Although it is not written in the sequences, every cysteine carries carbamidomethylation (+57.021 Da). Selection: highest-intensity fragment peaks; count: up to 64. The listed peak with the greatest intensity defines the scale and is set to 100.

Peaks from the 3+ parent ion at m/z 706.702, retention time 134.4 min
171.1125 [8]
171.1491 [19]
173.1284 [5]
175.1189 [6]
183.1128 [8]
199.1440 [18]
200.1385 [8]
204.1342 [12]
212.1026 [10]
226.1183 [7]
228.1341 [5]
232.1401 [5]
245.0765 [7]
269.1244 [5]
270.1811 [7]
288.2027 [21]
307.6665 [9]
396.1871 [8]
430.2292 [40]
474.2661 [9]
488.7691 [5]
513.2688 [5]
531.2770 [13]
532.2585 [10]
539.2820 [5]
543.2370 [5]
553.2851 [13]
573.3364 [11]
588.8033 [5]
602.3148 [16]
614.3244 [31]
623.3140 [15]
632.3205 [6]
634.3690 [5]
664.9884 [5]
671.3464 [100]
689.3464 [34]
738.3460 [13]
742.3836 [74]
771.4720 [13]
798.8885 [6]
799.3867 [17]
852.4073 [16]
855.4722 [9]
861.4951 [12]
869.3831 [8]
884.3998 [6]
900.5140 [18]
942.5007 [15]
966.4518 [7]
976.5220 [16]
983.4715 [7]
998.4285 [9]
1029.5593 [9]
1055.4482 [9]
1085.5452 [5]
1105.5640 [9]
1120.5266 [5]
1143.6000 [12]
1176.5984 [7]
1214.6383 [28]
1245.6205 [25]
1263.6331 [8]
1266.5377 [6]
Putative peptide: AVVVHGAGGLDEASLAGPNDLR (prob. 0.99)
Mods: none | Elemental formula: C90H148N28O31 | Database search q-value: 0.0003 | Residues whose order the peaks leave open: A1-V2, V4-A7, G8-L10, P18-D20
What each peak is:
* 171.1125 = b2
* 171.1491 = int. VV-28
* 175.1189 = y1
* 199.1440 = int. VV
* 212.1026 = int. PN
* 226.1183 = int. AGP
* 228.1341 = int. GGL
* 245.0765 = int. DE
* 269.1244 = int. GPN
* 270.1811 = b3
* 288.2027 = y2
* 307.6665 = y5^2
* 488.7691 = b11^2
* 553.2851 = b12^2
* 588.8033 = b13^2
* 614.3244 = y5
* 623.3140 = b14-18^2
* 632.3205 = b14^2
* 634.3690 = b7
* 671.3464 = y6
* 742.3836 = y7
* 855.4722 = y8
* 861.4951 = b10
* 942.5007 = y9
* 976.5220 = b11
* 1105.5640 = b12
* 1176.5984 = b13
* 1245.6205 = b14-18
* 1263.6331 = b14
Apparently also in the isolation window: FPYTTQMEGPNYSATPEGK [z=3] - y2 204.1342, y4 430.2292, y5 531.2770, y6 602.3148, y7 689.3464, b6 738.3460, y8 852.4073, b7 869.3831, y9 966.4518, b8 998.4285, b9 1055.4482, y11 1120.5266, b11 1266.5377

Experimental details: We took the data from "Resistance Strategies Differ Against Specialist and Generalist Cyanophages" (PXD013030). Conditions of this sample: organism: Synechococcus; treatment: cyanophage infection. The enzyme used for digestion was trypsin. Run on Q Exactive, fragmented with HCD.